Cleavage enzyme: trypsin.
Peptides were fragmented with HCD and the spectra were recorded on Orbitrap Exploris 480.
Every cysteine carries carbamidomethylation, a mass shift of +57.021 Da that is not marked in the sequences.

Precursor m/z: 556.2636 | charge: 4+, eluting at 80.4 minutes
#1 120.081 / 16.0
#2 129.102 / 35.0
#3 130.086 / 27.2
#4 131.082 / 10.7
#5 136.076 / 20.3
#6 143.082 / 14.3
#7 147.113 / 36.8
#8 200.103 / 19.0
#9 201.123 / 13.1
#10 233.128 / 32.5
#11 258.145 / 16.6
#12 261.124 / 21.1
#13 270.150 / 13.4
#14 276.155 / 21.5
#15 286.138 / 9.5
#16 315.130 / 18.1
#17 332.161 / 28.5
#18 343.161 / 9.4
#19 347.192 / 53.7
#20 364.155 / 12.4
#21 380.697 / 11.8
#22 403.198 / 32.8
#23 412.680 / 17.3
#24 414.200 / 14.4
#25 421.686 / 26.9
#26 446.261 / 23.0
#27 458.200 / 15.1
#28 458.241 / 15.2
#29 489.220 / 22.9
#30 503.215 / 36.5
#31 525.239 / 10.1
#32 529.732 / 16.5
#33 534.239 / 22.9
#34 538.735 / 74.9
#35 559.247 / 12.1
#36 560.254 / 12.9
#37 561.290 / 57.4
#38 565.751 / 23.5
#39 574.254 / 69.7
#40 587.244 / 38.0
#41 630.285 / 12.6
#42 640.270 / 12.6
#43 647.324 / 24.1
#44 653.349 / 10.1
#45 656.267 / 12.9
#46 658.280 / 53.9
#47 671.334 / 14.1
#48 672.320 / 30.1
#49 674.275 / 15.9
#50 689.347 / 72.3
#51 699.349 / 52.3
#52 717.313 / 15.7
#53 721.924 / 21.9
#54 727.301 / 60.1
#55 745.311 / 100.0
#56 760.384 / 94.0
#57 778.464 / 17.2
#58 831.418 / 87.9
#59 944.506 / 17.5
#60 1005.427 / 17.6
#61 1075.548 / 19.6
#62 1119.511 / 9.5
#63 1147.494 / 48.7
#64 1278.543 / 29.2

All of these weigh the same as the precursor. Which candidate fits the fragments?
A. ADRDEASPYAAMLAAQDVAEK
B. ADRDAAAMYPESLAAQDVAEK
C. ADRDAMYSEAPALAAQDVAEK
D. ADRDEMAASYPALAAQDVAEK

A, ADRDEASPYAAMLAAQDVAEK.

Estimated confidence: almost certain
Assigned peaks: y1-H2O (129.102); y1-NH3 (130.086); imm(Y) (136.076); int. AA (143.082); y1 (147.113); int. AQ (200.103); int. PY-CO (233.128); y2-H2O (258.145); int. PY (261.124); y2 (276.155); int. DVA (286.138); int. AQD (315.130); int. PYA (332.161); int. QDV (343.161); y3 (347.192); b7-H2O^2 (364.155); y7^2 (380.697); int. PYAA (403.198); b8-H2O^2 (412.680); int. AQDV (414.200); b8^2 (421.686); y4 (446.261); b4 (458.200); b9^2 (503.215); b10-H2O^2 (529.732); int. PYAAM (534.239); b10^2 (538.735); a5 (559.247); y5 (561.290); b11^2 (574.254); b5 (587.244); a6 (630.285); b6-H2O (640.270); int. PYAAML (647.324); b6 (658.280); y6-H2O (671.334); y6-NH3 (672.320); y6 (689.347); a7 (717.313); b7-H2O (727.301); b7 (745.311); y7 (760.384); y8 (831.418); y9 (944.506); b9 (1005.427); y10 (1075.548); a11 (1119.511); b11 (1147.494); b12 (1278.543)